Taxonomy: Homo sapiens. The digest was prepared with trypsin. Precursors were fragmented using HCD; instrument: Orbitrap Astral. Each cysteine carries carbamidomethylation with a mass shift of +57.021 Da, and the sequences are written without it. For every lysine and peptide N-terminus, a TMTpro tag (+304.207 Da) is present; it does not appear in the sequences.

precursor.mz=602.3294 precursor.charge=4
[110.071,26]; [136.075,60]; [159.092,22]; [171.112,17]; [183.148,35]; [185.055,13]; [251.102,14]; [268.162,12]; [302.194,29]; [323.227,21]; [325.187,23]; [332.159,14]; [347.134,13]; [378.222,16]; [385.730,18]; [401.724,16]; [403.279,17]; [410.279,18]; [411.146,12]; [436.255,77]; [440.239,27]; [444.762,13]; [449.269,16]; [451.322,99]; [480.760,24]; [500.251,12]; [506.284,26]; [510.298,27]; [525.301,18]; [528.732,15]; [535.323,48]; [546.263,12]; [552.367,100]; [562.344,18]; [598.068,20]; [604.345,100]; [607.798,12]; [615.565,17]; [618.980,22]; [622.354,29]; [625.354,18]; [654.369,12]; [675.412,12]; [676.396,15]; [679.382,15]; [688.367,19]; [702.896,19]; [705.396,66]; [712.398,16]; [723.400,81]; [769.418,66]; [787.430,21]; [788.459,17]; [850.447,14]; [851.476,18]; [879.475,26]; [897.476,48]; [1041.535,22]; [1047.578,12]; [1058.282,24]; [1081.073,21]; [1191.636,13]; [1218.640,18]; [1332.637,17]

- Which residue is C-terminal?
  Lysine (K).

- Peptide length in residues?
  It contains 17 residues.

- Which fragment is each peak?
  m/z 136.075: imm. Y
m/z 171.112: internal IG
m/z 251.102: internal SY
m/z 325.187: internal PIGG
m/z 436.255: b1
m/z 440.239: y5-H2O 2+
m/z 451.322: y1
m/z 525.301: internal PIGGLS
m/z 535.323: b2
m/z 552.367: y2
m/z 598.068: prec-NH3 4+
m/z 604.345: b3-H2O
m/z 622.354: b3
m/z 705.396: b4-H2O
m/z 712.398: y3
m/z 723.400: b4
m/z 769.418: y4
m/z 897.476: y5
m/z 1047.578: b8

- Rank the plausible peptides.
  MVSTPIGGLSYVQGCTK
Estimated confidence: 99%

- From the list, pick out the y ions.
  y1, y2, y3, y4 and y5.